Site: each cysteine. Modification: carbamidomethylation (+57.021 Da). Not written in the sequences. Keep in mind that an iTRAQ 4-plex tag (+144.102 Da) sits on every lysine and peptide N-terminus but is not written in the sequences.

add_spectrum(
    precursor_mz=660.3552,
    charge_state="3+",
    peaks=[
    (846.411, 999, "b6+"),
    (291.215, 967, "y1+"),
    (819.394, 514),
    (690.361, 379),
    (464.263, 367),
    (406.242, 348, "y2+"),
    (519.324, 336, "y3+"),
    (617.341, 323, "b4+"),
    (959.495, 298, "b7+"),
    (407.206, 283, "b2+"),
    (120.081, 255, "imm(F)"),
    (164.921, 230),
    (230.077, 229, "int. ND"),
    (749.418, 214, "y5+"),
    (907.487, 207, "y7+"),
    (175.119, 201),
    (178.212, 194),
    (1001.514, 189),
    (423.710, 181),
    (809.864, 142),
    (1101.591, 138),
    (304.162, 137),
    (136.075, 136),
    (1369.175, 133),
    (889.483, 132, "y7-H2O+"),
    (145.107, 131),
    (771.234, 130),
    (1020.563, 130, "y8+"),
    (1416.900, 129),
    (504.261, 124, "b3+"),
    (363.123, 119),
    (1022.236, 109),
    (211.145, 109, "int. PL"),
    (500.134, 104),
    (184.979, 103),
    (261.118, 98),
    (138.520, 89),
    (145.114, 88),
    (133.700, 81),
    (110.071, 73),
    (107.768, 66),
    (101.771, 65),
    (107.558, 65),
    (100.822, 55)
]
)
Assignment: DFPLNDLLSATELDK (firm)
Mods: only the fixed ones
Molecular formula: C83[13C]6H143N19[15N]2O29
Calculated mass: 1978.0503 Da
Mass error: -3.3 ppm
Bonds covered: 10 of 14
Protein's organism: Mus musculus

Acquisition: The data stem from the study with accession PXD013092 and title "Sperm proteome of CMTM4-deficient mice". Sample organism: Mus musculus. Sample conditions: material: sperm; itraq mix: Cmtm4 knockout and wild type. Protease: trypsin. Tandem mass spectra were obtained on Q Exactive.